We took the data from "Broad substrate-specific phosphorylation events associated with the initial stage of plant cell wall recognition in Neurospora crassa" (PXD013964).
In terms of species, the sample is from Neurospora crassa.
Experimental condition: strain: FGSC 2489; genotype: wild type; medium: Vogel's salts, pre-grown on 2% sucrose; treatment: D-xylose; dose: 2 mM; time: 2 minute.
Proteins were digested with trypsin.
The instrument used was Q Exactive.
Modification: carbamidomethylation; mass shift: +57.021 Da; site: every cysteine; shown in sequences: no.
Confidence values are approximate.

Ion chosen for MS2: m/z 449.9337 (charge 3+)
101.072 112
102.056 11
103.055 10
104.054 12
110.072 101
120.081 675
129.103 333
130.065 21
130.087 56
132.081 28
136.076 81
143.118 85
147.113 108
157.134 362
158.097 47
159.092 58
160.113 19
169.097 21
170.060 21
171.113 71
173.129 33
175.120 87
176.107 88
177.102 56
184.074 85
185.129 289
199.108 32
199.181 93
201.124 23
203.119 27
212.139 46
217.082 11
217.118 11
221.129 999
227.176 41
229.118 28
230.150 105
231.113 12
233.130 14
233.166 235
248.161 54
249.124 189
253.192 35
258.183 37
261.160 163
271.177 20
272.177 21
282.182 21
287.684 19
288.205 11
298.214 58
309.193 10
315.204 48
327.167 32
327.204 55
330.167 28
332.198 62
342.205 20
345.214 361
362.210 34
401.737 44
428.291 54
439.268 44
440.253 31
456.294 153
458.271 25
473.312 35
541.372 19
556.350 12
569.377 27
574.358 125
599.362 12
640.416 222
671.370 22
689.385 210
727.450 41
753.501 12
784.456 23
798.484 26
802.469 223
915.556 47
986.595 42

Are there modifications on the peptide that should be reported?
No.

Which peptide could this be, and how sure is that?
1. TFLAILDTKPTK 99%

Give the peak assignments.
{"y1": 147.113, "y2": 248.161, "y3": 345.214, "y4": 473.312, "y5": 574.358, "y5^2": 287.684, "y6": 689.385, "y7": 802.469, "y7^2": 401.737, "y8": 915.556, "y9": 986.595, "b2": 249.124, "b3": 362.210, "y1-H2O": 129.103, "y1-NH3": 130.087, "y2-H2O": 230.150, "y3-H2O": 327.204, "y5-H2O": 556.350, "y6-H2O": 671.370, "y7-H2O": 784.456, "b2-H2O": 231.113, "a2": 221.129, "internal LA-CO": 157.134, "internal PT-CO": 171.113, "internal LA": 185.129, "internal PT": 199.108, "internal IL-CO": 199.181, "internal LD-CO": 201.124, "internal DT": 217.082, "internal IL": 227.176, "internal LD": 229.118, "internal FL-CO": 233.166, "internal FL": 261.160, "internal LAI": 298.214, "internal LDT": 330.167, "internal FLA": 332.198, "internal ILD": 342.205, "Imm-F": 120.081}

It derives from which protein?
Ubiquitin-like domain-containing protein (NCU01585, Q7RXG4), residues 10 to 21.

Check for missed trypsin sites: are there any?
The peptide contains none.